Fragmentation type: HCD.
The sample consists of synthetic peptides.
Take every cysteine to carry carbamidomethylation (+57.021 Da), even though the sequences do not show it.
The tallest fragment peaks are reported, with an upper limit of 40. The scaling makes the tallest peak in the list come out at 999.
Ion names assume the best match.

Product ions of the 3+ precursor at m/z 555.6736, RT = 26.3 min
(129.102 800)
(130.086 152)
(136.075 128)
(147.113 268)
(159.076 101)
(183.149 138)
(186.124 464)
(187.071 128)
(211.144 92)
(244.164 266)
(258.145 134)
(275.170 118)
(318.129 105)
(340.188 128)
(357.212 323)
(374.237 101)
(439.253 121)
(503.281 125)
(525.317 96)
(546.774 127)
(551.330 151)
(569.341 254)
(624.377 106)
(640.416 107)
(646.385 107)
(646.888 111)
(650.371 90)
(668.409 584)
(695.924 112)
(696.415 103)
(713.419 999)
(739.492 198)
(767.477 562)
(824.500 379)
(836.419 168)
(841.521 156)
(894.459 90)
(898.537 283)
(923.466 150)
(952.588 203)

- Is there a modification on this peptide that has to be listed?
  No, nothing to report.

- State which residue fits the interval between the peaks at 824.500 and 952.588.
  They sit 128.088 apart, and that matches lysine (K) (residue mass 128.095).

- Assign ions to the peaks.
  129.102,y1-18
130.086,y1-17
147.113,y1
183.149,PI-28 internal
186.124,GK internal
211.144,PI internal
258.145,y2-17
275.170,y2
340.188,PIE internal
357.212,y6(2+)
374.237,y3
439.253,PIEV internal
503.281,y4
525.317,b10(2+)
551.330,b5-18
569.341,b5
640.416,a6
646.385,b12(2+)
646.888,b12(2+) isotope
668.409,b6
695.924,b13(2+)
713.419,y6
767.477,b7
824.500,b8
841.521,y7
898.537,y8
952.588,b9

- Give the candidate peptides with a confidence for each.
  RPITTVVGKPIEVQK (0.99)

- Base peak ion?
  That's y6 at m/z 713.419, in other words the last 6 residues (PIEVQK), charge 1+.

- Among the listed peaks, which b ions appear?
  b5, b6, b7, b8, b9, b10, b12 and b13.

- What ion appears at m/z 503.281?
  You are looking at y4 at m/z 503.281, which corresponds to the last 4 residues (EVQK), charge 1+.

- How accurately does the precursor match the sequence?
  From the calculated m/z, 555.6734, an error of +0.3 ppm follows.